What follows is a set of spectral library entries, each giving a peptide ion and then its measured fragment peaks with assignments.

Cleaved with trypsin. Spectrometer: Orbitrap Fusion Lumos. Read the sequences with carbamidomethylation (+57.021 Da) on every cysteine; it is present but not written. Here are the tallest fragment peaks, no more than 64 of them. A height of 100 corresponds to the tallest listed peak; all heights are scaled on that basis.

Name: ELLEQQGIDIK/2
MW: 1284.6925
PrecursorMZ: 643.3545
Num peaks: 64
101.071 5 imm Q
102.055 10 a1
110.071 6
120.081 15
129.066 5
129.102 9 y1-H2O
130.086 10 y1-NH3
136.075 7
147.113 24 y1
197.128 18
199.180 4
201.122 4
215.139 100 a2
225.123 14 b2-H2O
240.098 12 internal EQ-H2O
243.134 65 b2
253.093 6
257.124 5 internal QQ
258.108 6 internal EQ
260.196 41 y2
283.144 5
286.139 11 internal GID
338.207 13 b3-H2O
356.217 8 b3
368.154 6
371.187 7
374.213 4
375.223 28 y3
382.208 5
397.169 6
410.203 6
414.200 10 internal QGID
425.177 5
437.212 6
445.251 6
467.251 5 b4-H2O
477.231 5
488.306 5 y4
510.263 5
524.242 5
525.230 10
542.256 4
545.328 37 y5
556.279 8
584.281 11
590.315 8
630.328 4
655.376 6 y6-H2O
656.362 20 y6-NH3
671.291 6
673.390 16 y6
683.351 7
689.383 7
766.404 5
767.387 3
783.437 9 y7-H2O
784.418 39 y7-NH3
801.445 25 y7
812.394 9
895.448 9
912.476 21 y8-H2O
930.486 56 y8
971.429 4
1043.568 44 y9
Probability: 99%

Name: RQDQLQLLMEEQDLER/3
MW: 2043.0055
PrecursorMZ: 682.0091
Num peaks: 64
101.071 3 imm Q
129.066 5
129.102 4
130.086 3
133.061 41
147.113 6
175.119 6 y1
184.071 3
197.128 3
202.082 3
209.055 6
210.039 3
215.138 4
216.097 7
226.082 12
227.066 20
244.092 100
258.144 5
276.155 6
312.154 9
330.165 5
357.176 14 internal DQL
384.186 3
389.239 5
400.192 4 b3
417.247 7 y3
423.186 5
440.212 2
441.196 4
441.744 2 b7^2
458.220 3
476.272 9
513.225 3
517.224 3
528.251 15 b4
532.272 3 y4
590.314 11
618.272 3
641.333 12 b5
660.330 9 y5
677.345 32
713.346 3
731.354 3
741.399 3 a6
769.394 23 b6
769.399 4
789.372 9 y6
790.430 25
854.484 9 a7
882.478 19 b7
887.437 4
905.456 37
918.416 16 y7
967.567 5 a8
988.492 4
989.483 3
995.562 8 b8
1006.503 75
1016.486 3
1049.453 23 y8
1101.576 7
1119.588 42
1162.536 7 y9
1275.625 3 y10
Probability: 99%